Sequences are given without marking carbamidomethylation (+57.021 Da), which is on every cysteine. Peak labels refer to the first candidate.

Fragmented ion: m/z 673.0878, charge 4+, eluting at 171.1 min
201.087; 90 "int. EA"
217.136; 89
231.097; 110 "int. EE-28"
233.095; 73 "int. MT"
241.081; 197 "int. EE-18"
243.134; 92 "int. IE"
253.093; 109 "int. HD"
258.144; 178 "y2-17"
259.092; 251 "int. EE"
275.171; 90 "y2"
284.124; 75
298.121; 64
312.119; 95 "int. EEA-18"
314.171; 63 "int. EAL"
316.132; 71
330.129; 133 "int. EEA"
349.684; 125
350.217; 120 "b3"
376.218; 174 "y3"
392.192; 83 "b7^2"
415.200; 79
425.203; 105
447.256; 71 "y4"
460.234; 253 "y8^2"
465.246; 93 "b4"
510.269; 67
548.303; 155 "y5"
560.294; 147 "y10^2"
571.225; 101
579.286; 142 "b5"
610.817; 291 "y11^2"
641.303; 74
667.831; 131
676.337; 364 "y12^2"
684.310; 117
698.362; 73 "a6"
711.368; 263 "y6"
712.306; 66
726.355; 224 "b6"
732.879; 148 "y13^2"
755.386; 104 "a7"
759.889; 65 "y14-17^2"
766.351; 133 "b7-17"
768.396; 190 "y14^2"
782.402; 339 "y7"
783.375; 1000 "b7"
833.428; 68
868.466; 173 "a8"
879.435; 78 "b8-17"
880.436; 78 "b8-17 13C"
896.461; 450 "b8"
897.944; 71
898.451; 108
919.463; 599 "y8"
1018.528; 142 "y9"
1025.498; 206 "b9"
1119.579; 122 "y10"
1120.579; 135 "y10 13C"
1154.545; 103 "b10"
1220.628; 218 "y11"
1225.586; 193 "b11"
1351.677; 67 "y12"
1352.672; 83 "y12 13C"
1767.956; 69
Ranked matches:
- VIHDNFGIEEALMTTVHAYTATQK: 99%
Formula: C119H185N31O38S
Calculated mass: 2688.3218 Da
Precursor mass error: +0.1 ppm
Matched intensity: 85%
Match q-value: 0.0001
Observed mass: 2688.322 Da
Order not fixed by the main ion series: V1-H3, Q23-K24

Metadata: Origin (species): Sparus aurata. Recorded for this sample: material: skin mucus; treatment: hypoxia. Protease for the digest: trypsin. Acquisition instrument: Q Exactive.